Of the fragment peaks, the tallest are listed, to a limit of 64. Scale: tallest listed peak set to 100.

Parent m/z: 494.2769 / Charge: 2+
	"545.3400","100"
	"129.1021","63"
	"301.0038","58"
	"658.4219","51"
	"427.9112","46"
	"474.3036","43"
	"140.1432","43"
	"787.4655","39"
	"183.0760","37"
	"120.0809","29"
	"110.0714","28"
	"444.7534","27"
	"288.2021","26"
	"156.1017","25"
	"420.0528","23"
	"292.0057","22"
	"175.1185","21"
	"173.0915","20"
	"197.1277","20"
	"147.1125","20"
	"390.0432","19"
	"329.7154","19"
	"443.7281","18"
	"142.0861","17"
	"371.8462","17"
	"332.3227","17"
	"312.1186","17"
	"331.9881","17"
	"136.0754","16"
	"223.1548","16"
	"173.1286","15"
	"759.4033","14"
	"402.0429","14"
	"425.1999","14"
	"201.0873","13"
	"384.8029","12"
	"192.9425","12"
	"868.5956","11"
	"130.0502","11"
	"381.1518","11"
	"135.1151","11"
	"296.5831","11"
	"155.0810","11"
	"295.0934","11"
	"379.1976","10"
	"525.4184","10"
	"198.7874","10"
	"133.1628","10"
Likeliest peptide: EAELAK[Carboxymethyl]LR
Estimated probability: 75%
Also possible: something unlisted - 25%
Peak labels:
	"545.3400","100" y4
	"129.1021","63" n/a
	"301.0038","58" n/a
	"658.4219","51" y5
	"427.9112","46" n/a
	"474.3036","43" y3
	"140.1432","43" n/a
	"787.4655","39" y6
	"183.0760","37" b2-H2O
	"120.0809","29" n/a
	"110.0714","28" n/a
	"444.7534","27" n/a
	"288.2021","26" y2
	"156.1017","25" n/a
	"420.0528","23" n/a
	"292.0057","22" n/a
	"175.1185","21" y1
	"173.0915","20" a2
	"197.1277","20" n/a
	"147.1125","20" n/a
	"390.0432","19" n/a
	"329.7154","19" y5++
	"443.7281","18" n/a
	"142.0861","17" n/a
	"371.8462","17" n/a
	"332.3227","17" n/a
	"312.1186","17" b3-H2O
	"331.9881","17" n/a
	"136.0754","16" n/a
	"223.1548","16" n/a
	"173.1286","15" n/a
	"759.4033","14" n/a
	"402.0429","14" n/a
	"425.1999","14" b4-H2O
	"201.0873","13" b2
	"384.8029","12" n/a
	"192.9425","12" n/a
	"868.5956","11" n/a
	"130.0502","11" n/a
	"381.1518","11" n/a
	"135.1151","11" n/a
	"296.5831","11" n/a
	"155.0810","11" n/a
	"295.0934","11" n/a
	"379.1976","10" n/a
	"525.4184","10" n/a
	"198.7874","10" n/a
	"133.1628","10" n/a

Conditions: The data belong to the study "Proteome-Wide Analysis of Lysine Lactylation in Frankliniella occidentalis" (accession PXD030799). Species sampled: Frankliniella sp. BIOUG14947-G11. Sample conditions: material: whole insect; extract: anti-lactyllysine immunoaffinity enrichment. enzyme=trypsin. Instrument: Q Exactive HF; fragmentation: HCD.